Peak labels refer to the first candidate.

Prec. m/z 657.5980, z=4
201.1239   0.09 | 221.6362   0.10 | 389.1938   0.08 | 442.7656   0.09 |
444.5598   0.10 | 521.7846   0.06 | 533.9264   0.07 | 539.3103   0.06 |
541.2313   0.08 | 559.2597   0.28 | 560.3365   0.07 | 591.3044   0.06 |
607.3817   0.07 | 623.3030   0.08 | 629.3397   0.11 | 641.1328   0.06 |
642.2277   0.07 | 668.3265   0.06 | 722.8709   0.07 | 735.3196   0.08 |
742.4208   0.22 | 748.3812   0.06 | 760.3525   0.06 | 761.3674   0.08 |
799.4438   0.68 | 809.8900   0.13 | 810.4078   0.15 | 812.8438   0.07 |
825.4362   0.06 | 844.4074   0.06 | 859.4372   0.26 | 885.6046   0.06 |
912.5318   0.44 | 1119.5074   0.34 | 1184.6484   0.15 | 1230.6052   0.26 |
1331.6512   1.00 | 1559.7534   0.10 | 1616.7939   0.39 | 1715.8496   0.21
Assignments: 559.2597 y10²⁺ | 1230.6052 y11 +I | 1331.6512 y12 +T | 444.5598 y12³⁺ | 722.8709 y13²⁺ +L | 1559.7534 y14 +D | 1616.7939 y15 +G | 1715.8496 y16 +V | 629.3397 b5 | 742.4208 b6 +L | 799.4438 b7 +G | 912.5318 b8 +I | 539.3103 y5-NH3 | 389.1938 a3
Suggested sequence: MREVLLGIVGDLTIAESNC[Carbamidomethyl]PRGAR (very likely, 90%)
Modified residues: carbamidomethylation on C19 | Chemical formula: C110H191N35O35S2 | Calculated mass: 2626.3683 Da | Mass error: -2.1 ppm | Bonds covered: 10 of 23 | Species: Mus musculus | Precursor neutral mass: 2626.363 Da

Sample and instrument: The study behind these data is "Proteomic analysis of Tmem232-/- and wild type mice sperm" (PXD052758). This one is from Mus musculus. Recorded for this sample: material: sperm from caudal epididymis; time: 8 weeks old; multiplexed genotypes: Tmem232 knockout and wild type. enzyme=trypsin. The mass spectrometer was timsTOF Pro. Processing: isotope clusters collapsed and converted to charge 1; other peaks left as measured.